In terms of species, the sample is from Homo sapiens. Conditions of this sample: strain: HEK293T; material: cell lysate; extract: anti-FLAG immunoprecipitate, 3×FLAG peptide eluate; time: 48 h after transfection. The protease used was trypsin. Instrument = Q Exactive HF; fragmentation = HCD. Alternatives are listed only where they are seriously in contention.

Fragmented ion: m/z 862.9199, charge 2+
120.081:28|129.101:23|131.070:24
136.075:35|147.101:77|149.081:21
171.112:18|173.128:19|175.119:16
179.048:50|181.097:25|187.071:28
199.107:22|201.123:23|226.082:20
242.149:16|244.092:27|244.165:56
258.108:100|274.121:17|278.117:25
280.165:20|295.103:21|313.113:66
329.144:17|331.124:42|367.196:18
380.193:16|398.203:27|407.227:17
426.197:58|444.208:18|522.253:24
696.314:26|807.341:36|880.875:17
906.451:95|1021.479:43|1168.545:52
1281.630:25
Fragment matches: 522.253 y5, 696.314 y7, 906.451 y9, 1021.479 y10, 1168.545 y11, 1281.630 y12, 244.092 b2, 331.124 b3, 444.208 b4, 129.101 y1-H2O, 226.082 b2-H2O, 313.113 b3-H2O, 426.197 b4-H2O, 120.081 immonium F
Match: ENSLLFDPLSSSSSNK
Confidence in the match: 0.99
PTMs: none; Theoretical neutral mass: 1723.8265 Da; Mass error: -0.7 ppm; Intensity explained: 42%; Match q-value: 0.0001; Protein match: Aminopeptidase N (ANPEP, P15144); Taxon: Homo sapiens